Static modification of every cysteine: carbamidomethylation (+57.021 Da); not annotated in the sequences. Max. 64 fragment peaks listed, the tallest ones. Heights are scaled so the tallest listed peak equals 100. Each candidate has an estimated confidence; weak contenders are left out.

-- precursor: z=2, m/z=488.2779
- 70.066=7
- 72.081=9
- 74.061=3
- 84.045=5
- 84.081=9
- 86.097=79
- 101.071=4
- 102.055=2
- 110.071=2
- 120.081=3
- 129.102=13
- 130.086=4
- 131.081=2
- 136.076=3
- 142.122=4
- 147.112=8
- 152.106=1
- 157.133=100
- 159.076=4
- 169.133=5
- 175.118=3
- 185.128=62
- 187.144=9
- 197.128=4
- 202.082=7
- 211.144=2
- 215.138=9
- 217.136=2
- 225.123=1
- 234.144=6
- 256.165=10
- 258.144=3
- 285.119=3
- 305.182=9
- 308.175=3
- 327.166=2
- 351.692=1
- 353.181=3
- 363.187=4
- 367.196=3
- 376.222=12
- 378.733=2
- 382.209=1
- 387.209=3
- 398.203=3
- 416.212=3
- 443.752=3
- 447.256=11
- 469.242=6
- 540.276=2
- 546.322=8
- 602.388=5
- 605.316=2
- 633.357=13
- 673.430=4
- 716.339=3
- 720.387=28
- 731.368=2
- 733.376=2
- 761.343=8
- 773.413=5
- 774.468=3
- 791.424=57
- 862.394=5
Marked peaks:
147.112,y1 +K
234.144,y2 +S
305.182,y3 +A
376.222,y4 +A
447.256,y5 +A
546.322,y6 +V
633.357,y7 +S
720.387,y8 +S
791.424,y9 +A
185.128,b2 +AL
256.165,b3 +A
129.102,y1-H2O
130.086,y1-NH3
308.175,y7-H2O++
351.692,y8-H2O++
773.413,y9-H2O
387.209,y9-H2O++
443.752,y10-H2O++
157.133,a2
131.081,int AS-CO
159.076,int AS
258.144,int SVA
72.081,immonium V
84.081,immonium K-NH3
86.097,immonium L/I
Sequence: ALASSVAAASK 99%
Theoretical neutral mass: 974.5397 Da
Precursor error: +1.6 ppm
Matched intensity: 76%
Bonds covered: 9 of 10
Order not fixed by the main ion series: A1-L2

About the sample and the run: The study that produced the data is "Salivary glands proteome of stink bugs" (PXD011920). Sample details: material: salivary glands (mature females); extract: soluble protein, trypsin digest. Digestion protease: trypsin. Measured on Q Exactive Plus.